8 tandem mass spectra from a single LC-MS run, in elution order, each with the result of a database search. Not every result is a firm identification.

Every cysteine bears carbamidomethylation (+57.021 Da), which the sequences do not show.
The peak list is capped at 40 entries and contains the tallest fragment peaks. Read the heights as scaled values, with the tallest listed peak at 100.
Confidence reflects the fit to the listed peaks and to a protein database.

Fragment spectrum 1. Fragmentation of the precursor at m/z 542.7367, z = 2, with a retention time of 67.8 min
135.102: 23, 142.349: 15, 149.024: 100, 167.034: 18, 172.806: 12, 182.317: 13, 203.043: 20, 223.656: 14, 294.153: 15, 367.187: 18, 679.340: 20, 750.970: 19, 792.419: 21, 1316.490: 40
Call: EEM(+15.99)GLTNM(+15.99)K 90%
Modifications: oxidation on M3 and oxidation on M8 | Backbone bonds with an ion: 2 of 8 | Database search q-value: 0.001 | Measured neutral mass: 1083.459 Da | Stretches of unproven order: E1-M3, G4-N7, M8-K9
Ion assignments: y2 = 294.153 | y6 = 679.340

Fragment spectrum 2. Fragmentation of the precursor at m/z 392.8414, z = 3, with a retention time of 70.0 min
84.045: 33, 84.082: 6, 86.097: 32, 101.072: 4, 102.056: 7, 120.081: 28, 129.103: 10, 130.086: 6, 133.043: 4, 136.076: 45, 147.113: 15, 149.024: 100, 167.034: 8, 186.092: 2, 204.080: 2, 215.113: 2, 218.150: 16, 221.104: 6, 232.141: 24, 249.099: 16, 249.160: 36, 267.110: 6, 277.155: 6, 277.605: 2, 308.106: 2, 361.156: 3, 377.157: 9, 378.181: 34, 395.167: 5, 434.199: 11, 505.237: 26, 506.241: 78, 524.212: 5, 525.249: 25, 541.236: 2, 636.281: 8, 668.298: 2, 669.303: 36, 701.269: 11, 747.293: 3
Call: EHQEQFCAK 99%
Modifications: only the fixed ones | Backbone bonds with an ion: 7 of 8 | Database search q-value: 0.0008 | Measured neutral mass: 1175.502 Da | Stretches of unproven order: E1-H2
Ion assignments: imm E-H2O = 84.045 | imm K-NH3 = 84.082 | imm Q = 101.072 | a1 = 102.056 | imm F = 120.081 | y1-H2O = 129.103 | y1-NH3 = 130.086 | imm C(cam) = 133.043 | y1 = 147.113 | y2 = 218.150 | b2-H2O = 249.099 | b2 = 267.110 | y3-NH3 = 361.156 | b3-H2O = 377.157 | y3 = 378.181 | b3 = 395.167 | b4 = 524.212 | y4 = 525.249 | y5-NH3 = 636.281

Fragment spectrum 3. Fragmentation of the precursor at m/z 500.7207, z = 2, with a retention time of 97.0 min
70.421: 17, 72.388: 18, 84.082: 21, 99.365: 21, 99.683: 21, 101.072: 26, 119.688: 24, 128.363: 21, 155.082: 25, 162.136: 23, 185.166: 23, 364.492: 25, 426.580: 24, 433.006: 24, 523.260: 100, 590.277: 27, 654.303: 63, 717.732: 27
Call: GAAM(+15.99)MAYNR 90%
Modifications: oxidation on M4 | Backbone bonds with an ion: 2 of 8 | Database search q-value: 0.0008 | Measured neutral mass: 999.427 Da | Stretches of unproven order: G1-M4, A6-R9
Ion assignments: a2 = 101.072 | y4 = 523.260 | y5 = 654.303

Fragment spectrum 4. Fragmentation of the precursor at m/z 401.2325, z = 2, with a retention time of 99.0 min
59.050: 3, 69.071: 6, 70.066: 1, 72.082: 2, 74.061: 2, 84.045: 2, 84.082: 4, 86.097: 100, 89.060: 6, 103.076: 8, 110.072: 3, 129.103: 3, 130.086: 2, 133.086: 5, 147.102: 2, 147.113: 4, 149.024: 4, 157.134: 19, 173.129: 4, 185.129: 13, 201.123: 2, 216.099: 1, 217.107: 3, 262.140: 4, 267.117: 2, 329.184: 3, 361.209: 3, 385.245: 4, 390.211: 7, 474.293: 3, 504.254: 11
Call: IAINGTGR 90%
Modifications: none | Backbone bonds with an ion: 3 of 7 | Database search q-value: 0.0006 | Measured neutral mass: 800.450 Da | Stretches of unproven order: I1-A2, G5-R8
Ion assignments: imm T = 74.061 | imm L/I = 86.097 | a2 = 157.134 | b2 = 185.129 | GTG internal = 216.099 | y4 = 390.211 | y5 = 504.254

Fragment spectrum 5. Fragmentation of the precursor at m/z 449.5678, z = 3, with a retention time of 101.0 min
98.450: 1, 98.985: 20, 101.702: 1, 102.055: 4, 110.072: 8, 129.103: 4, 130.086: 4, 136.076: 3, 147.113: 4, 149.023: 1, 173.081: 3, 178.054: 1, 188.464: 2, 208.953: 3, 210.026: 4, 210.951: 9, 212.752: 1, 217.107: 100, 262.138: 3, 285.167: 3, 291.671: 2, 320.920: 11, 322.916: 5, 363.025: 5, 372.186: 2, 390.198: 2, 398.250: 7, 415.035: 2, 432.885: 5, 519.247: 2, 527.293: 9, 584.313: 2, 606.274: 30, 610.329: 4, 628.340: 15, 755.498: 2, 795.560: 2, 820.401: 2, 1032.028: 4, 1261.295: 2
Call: RQIETLSEQDK 99%
Modifications: none | Backbone bonds with an ion: 8 of 10 | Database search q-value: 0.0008 | Measured neutral mass: 1345.682 Da | Stretches of unproven order: R1-Q2, S7-E8
Ion assignments: imm E = 102.055 | y1-H2O = 129.103 | y1-NH3 = 130.086 | y1 = 147.113 | y2 = 262.138 | b2 = 285.167 | y3-H2O = 372.186 | y3 = 390.198 | b3 = 398.250 | b4 = 527.293 | y5 = 606.274 | b5-H2O = 610.329 | b5 = 628.340 | y7 = 820.401

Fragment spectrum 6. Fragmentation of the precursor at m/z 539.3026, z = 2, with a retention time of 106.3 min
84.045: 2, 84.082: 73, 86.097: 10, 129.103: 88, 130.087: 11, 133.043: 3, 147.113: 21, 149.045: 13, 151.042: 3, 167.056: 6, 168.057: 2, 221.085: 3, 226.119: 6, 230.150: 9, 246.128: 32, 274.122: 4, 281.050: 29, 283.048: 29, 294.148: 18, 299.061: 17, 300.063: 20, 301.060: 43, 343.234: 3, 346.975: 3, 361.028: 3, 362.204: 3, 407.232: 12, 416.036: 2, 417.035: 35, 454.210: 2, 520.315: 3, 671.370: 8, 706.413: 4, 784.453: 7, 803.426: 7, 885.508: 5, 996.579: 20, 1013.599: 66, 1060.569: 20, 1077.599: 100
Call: KNESVLLM(+15.99)K 90%
Modifications: oxidation on M8 | Backbone bonds with an ion: 5 of 8 | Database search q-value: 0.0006 | Measured neutral mass: 1076.591 Da | Stretches of unproven order: K1-E3, S4-V5
Ion assignments: imm E-H2O = 84.045 | imm K-NH3 = 84.082 | imm L/I = 86.097 | y1-H2O = 129.103 | y1-NH3 = 130.087 | y1 = 147.113 | b2-NH3 = 226.119 | y2-CH4SO = 230.150 | y2 = 294.148 | y3-CH4SO = 343.234 | y3 = 407.232 | y4 = 520.315 | b6 = 671.370 | y6 = 706.413 | b7 = 784.453 | y8-CH4SO = 885.508 | precursor = 1077.599

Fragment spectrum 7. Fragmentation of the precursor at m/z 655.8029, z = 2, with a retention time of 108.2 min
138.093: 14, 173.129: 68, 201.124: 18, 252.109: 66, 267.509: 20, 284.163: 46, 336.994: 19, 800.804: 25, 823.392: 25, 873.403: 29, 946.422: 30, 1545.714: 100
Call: NHLMCEEIHK 60%
Measured neutral mass: 1309.591 Da
Ion assignments: b2 = 252.109 | y7 = 946.422

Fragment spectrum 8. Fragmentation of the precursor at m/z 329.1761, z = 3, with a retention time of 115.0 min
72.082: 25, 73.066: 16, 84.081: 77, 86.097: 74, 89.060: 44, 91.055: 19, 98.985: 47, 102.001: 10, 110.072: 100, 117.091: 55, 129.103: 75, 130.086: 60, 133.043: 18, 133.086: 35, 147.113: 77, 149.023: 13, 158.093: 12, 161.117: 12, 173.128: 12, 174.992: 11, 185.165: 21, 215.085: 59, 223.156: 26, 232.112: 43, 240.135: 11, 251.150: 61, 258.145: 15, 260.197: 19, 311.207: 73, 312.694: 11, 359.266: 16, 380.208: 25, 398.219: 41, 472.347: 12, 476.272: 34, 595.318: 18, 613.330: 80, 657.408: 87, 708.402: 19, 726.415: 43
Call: CVIHSLEK 99%
Modifications: only the fixed ones | Backbone bonds with an ion: 4 of 7 | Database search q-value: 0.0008 | Measured neutral mass: 984.506 Da | Stretches of unproven order: C1-V2, S5-E7
Ion assignments: imm V = 72.082 | imm K-NH3 = 84.081 | imm L/I = 86.097 | imm H = 110.072 | y1-H2O = 129.103 | y1-NH3 = 130.086 | a1 = 133.043 | y1 = 147.113 | IH-CO internal = 223.156 | a2 = 232.112 | IH internal = 251.150 | y2-H2O = 258.145 | y4 = 476.272 | y5-H2O = 595.318 | y5 = 613.330 | y6-H2O = 708.402 | y6 = 726.415

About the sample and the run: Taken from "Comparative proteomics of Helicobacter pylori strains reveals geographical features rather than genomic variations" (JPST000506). The sample: organism: Helicobacter pylori. The protease here was trypsin.